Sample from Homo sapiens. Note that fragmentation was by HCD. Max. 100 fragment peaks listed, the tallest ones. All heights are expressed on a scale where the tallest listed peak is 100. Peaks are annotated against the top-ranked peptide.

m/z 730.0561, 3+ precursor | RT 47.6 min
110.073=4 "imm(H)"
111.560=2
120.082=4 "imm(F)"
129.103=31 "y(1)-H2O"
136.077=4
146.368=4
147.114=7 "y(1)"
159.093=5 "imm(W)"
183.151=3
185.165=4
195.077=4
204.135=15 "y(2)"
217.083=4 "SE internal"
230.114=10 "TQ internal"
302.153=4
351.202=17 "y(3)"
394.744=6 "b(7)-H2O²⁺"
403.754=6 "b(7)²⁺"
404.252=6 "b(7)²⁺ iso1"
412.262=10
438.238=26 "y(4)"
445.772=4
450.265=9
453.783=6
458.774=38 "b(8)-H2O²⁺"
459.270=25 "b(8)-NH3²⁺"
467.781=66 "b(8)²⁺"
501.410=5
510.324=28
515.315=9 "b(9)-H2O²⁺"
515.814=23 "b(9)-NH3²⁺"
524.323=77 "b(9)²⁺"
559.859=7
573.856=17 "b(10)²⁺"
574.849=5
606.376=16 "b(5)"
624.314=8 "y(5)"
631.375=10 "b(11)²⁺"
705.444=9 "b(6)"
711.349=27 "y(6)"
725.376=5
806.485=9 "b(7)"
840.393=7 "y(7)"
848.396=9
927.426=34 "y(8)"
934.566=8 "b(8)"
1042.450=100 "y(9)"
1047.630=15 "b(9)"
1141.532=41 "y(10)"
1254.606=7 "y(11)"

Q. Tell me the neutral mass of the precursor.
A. 2187.146 Da; that is (m/z − 1.00728) times 3.

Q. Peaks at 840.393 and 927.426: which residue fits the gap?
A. Gap: 87.033 | Match: serine (S) | Residue mass: 87.032

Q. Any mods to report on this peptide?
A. No reportable modification.

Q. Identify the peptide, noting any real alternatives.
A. KLLNHVTQLVDSESWSFGK [99%]

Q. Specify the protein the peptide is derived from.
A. Sister chromatid cohesion protein DCC1 (DSCC1, Q9BVC3), residues 205 to 223.